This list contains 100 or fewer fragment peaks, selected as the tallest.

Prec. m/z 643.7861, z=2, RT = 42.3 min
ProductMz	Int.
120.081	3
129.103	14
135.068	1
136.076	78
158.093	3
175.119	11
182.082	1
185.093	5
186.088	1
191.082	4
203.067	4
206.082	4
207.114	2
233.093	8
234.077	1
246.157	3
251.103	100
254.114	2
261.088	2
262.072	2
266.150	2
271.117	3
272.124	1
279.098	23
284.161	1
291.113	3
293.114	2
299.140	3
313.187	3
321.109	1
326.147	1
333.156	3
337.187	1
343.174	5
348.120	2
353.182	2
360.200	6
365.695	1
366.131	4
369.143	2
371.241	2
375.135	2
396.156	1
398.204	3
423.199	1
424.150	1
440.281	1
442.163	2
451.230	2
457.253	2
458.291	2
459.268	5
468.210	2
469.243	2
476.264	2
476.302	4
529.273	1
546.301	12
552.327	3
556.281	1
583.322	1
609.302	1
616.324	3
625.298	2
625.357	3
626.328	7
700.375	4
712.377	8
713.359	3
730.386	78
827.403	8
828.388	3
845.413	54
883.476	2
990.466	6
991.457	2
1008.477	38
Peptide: DYYDSPSVNAR
Estimated confidence: 99%
Modified residues: none
Chemical formula: C55H79N15O21
Explained intensity: 83%
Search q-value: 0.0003
Protein's organism: Homo sapiens
Order not shown by the fragments: D1-Y2, S5-P6
Assignments: 175.119 = y1 | 246.157 = y2 | 360.200 = y3 | 459.268 = y4 | 546.301 = y5 | 730.386 = y7 | 365.695 = y7²⁺ | 845.413 = y8 | 1008.477 = y9 | 279.098 = b2 | 442.163 = b3 | 158.093 = y1-NH3 | 343.174 = y3-NH3 | 529.273 = y5-NH3 | 626.328 = y6-NH3 | 712.377 = y7-H2O | 713.359 = y7-NH3 | 827.403 = y8-H2O | 828.388 = y8-NH3 | 990.466 = y9-H2O | 991.457 = y9-NH3 | 261.088 = b2-H2O | 424.150 = b3-H2O | 251.103 = a2 | 185.093 = internal-SP | 186.088 = internal-NA | 203.067 = internal-DS | 254.114 = internal-SPS-H2O | 266.150 = internal-PSV-H2O | 272.124 = internal-SPS | 284.161 = internal-PSV | 348.120 = internal-YDS-H2O | 366.131 = internal-YDS | 398.204 = internal-PSVN | 469.243 = internal-PSVNA | 136.076 = imm Y

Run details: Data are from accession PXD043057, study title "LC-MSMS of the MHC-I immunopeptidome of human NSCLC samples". Sample from Homo sapiens. Conditions of this sample: material: lung tumor tissue; clinical group: non-small cell lung carcinoma; extract: MHC class I immunoprecipitation (W6/32), eluted peptides. The experiment did not involve protease digestion of the sample. MS instrument: orbitrap.